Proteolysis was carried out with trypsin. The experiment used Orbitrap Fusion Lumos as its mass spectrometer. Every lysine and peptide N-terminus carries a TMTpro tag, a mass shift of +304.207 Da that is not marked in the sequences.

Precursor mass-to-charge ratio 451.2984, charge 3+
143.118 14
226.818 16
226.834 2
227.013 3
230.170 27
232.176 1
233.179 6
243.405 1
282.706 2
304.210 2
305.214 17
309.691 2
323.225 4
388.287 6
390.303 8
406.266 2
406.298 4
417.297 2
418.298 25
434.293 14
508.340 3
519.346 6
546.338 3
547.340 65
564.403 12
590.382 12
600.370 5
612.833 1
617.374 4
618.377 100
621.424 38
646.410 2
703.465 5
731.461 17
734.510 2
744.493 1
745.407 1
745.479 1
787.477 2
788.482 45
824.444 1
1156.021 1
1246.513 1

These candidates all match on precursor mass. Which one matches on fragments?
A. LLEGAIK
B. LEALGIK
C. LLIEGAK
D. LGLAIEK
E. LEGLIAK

Answer: B, LEALGIK.

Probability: 0.95
What each peak is: 564.403 is y2 +IK, 282.706 is y2++, 621.424 is y3 +G, 734.510 is y4 +L, 418.298 is b1 +L, 547.340 is b2 +E, 618.377 is b3 +A, 731.461 is b4 +L, 788.482 is b5 +G, 434.293 is y1-NH3, 600.370 is b3-H2O, 390.303 is a1, 519.346 is a2, 590.382 is a3, 703.465 is a4, 305.214 is whole tag